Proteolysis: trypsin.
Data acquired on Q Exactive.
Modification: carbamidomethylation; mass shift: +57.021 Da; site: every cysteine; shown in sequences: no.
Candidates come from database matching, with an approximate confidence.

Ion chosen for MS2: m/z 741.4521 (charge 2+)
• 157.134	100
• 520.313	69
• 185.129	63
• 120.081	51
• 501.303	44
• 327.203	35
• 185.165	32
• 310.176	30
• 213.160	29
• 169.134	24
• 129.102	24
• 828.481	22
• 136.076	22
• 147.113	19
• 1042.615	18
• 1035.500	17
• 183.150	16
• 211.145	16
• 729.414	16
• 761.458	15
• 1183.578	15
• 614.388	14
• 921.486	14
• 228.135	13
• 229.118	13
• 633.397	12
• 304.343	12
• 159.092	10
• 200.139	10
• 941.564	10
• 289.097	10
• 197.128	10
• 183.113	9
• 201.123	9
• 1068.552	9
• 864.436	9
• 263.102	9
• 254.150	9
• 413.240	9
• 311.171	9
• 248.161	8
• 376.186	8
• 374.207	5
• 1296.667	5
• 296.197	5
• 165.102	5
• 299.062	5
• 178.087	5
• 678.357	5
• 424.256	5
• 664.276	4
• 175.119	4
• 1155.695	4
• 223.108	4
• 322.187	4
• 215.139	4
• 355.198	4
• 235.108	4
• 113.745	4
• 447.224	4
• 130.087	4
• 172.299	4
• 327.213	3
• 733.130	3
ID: VLNLTLVDLPGVTK [near certain, 99%]
Chemical formula: C68H120N16O20
Calculated monoisotopic mass: 1480.8865 Da
Explained intensity: 32%
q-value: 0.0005
Neutral mass: 1480.890 Da
Assigned peaks: 129.102 (y1-H2O); 130.087 (y1-NH3); 147.113 (y1); 185.165 (a2); 213.160 (b2); 248.161 (y2); 254.150 (int. PGV); 310.176 (b3-NH3); 327.203 (b3); 355.198 (int. PGVT); 501.303 (y5); 614.388 (y6); 729.414 (y7); 828.481 (y8); 941.564 (y9); 1042.615 (y10); 1155.695 (y11)